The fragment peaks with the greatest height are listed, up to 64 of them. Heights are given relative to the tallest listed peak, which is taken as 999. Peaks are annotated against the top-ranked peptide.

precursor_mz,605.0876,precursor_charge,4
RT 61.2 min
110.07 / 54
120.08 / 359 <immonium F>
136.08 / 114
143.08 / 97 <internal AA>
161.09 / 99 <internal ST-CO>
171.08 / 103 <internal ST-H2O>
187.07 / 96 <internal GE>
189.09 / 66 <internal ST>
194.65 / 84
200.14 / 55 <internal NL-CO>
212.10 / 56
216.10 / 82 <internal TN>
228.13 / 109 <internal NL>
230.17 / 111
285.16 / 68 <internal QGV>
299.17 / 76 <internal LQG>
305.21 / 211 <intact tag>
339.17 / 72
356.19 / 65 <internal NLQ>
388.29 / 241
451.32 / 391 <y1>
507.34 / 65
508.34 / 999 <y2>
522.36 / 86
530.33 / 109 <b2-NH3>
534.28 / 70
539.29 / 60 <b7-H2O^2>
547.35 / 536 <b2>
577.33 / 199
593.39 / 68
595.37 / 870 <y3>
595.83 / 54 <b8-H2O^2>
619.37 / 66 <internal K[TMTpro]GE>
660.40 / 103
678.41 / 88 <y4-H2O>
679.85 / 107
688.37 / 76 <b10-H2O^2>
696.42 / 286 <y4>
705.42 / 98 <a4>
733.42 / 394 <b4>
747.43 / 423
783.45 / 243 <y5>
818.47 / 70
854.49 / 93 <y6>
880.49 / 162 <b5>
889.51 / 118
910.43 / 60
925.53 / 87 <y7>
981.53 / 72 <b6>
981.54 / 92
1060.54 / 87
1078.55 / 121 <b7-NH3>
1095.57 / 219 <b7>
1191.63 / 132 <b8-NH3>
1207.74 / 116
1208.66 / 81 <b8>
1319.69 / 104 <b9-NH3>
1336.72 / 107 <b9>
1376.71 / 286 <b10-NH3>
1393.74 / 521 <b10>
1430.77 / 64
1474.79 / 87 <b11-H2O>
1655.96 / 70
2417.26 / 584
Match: NK[TMTpro]GEFTNLQGVAASTSGK[TMTpro] (confident)
Modified residues: a TMTpro tag on K2 and a TMTpro tag on K18 | Chemical formula: C92[13C]14H175N25[15N]4O34 | Theoretical neutral mass: 2416.3207 Da | Mass error: +0.2 ppm | Bonds covered: 15 of 17 | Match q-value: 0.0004 | From protein: Tripartite motif-containing protein 2 (Trim2, D3ZQG6) | Position in protein: 482-499 | Species: Rattus norvegicus | Precursor neutral mass: 2416.321 Da | Order not fixed by the main ion series: N1-K2, G3-E4

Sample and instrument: The sample originates from Rattus norvegicus. Recorded for this sample: material: hippocampus; time: young adult (8 weeks old at start); tmt mix: ethanol gavage and water gavage rats; fraction: 3. Proteolysis was carried out with trypsin. The instrument was Q Exactive HF.